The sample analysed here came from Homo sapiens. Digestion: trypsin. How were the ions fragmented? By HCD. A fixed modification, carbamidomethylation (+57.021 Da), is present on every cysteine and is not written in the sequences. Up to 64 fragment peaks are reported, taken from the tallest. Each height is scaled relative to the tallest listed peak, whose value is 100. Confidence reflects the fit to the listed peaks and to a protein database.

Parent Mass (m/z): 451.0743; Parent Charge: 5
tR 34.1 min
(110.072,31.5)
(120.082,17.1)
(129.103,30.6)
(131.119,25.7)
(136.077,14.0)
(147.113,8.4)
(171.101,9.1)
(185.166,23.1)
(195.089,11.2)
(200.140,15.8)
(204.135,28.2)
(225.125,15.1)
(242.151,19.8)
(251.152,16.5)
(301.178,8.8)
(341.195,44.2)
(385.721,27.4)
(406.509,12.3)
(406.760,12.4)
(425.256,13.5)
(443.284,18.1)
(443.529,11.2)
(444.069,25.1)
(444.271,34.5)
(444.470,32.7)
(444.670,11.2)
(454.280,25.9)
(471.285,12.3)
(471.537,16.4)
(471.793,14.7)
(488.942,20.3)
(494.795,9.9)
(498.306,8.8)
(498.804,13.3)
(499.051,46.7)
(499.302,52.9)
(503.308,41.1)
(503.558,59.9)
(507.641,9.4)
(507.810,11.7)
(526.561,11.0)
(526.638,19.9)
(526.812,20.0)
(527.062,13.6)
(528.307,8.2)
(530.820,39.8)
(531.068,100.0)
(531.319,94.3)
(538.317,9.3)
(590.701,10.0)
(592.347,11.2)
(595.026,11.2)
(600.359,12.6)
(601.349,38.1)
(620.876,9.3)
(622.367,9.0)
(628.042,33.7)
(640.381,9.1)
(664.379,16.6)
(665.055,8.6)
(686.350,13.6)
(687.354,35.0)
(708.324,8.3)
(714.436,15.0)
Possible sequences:
1. LQKVLRESARDKIIFLHGK (almost certain)
Monoisotopic mass: 2250.3325 Da
Precursor error: +1.2 ppm
Bonds covered: 8 of 18
Organism: Homo sapiens
Precursor neutral mass: 2250.335 Da
Order not fixed by the main ion series: L1-Q2, V4-I13
Assigned peaks:
(110.072,31.5) = imm(H)
(120.082,17.1) = imm(F)
(129.103,30.6) = y1-H2O
(131.119,25.7) = unknown
(136.077,14.0) = unknown
(147.113,8.4) = y1
(171.101,9.1) = y3^2
(185.166,23.1) = unknown
(195.089,11.2) = unknown
(200.140,15.8) = unknown
(204.135,28.2) = y2
(225.125,15.1) = b2-NH3
(242.151,19.8) = b2
(251.152,16.5) = unknown
(301.178,8.8) = y5^2
(341.195,44.2) = y3
(385.721,27.4) = unknown
(406.509,12.3) = unknown
(406.760,12.4) = unknown
(425.256,13.5) = unknown
(443.284,18.1) = unknown
(443.529,11.2) = unknown
(444.069,25.1) = unknown
(444.271,34.5) = unknown
(444.470,32.7) = unknown
(444.670,11.2) = unknown
(454.280,25.9) = y4
(471.285,12.3) = unknown
(471.537,16.4) = unknown
(471.793,14.7) = unknown
(488.942,20.3) = unknown
(494.795,9.9) = unknown
(498.306,8.8) = internal VLRE
(498.804,13.3) = unknown
(499.051,46.7) = unknown
(499.302,52.9) = unknown
(503.308,41.1) = unknown
(503.558,59.9) = unknown
(507.641,9.4) = unknown
(507.810,11.7) = unknown
(526.561,11.0) = unknown
(526.638,19.9) = unknown
(526.812,20.0) = unknown
(527.062,13.6) = unknown
(528.307,8.2) = unknown
(530.820,39.8) = unknown
(531.068,100.0) = unknown
(531.319,94.3) = unknown
(538.317,9.3) = unknown
(590.701,10.0) = unknown
(592.347,11.2) = unknown
(595.026,11.2) = unknown
(600.359,12.6) = unknown
(601.349,38.1) = y5
(620.876,9.3) = unknown
(622.367,9.0) = unknown
(628.042,33.7) = y16^3
(640.381,9.1) = unknown
(664.379,16.6) = unknown
(665.055,8.6) = unknown
(686.350,13.6) = unknown
(687.354,35.0) = unknown
(708.324,8.3) = unknown
(714.436,15.0) = y6